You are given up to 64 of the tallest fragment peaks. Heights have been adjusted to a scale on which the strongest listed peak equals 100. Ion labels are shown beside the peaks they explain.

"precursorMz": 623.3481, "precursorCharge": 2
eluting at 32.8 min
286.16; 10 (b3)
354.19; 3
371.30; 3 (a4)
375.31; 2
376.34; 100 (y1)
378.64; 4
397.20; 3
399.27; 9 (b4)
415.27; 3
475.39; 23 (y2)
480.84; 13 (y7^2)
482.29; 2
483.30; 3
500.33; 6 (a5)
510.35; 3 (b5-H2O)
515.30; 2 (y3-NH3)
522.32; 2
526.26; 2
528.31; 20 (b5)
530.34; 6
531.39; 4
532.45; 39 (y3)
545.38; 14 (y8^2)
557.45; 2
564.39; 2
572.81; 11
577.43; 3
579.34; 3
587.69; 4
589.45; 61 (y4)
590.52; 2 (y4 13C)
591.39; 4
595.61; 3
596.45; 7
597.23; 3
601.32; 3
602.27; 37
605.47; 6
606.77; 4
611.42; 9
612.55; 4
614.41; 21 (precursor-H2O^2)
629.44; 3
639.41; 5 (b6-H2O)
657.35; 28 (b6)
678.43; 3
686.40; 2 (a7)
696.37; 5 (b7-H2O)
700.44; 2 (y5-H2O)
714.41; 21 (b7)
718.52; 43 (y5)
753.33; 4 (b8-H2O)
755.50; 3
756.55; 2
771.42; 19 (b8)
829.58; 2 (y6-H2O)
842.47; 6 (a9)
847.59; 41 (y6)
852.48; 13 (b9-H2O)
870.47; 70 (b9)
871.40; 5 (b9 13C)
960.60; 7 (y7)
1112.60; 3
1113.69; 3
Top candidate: GVEIEEGGVK(+229.16) [0.99]
Elemental formula: C51[13C]4H93N12[15N]O19 | Calculated mass: 1244.6815 Da | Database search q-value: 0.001 | From protein: Septin-1 (SEPTIN1, Q8WYJ6) | Species: Homo sapiens | Neutral mass: 1244.682 Da | Order not fixed by the main ion series: G1-V2

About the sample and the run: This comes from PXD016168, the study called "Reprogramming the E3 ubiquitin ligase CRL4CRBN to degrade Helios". The sample derives from Homo sapiens. Sample details: run type: fraction series; strain: Jurkat; material: cells; health: T-cell acute lymphoblastic leukemia cell line; time: 4 hours; tmt channels: vehicle (DMSO) x3, ALV1 1 µM, ALV2 1 µM; fraction: 11. The protease used was trypsin. Tandem mass spectra were obtained on Orbitrap Fusion Lumos by means of CID fragmentation. The fragment scans are low resolution (about ±0.5 m/z).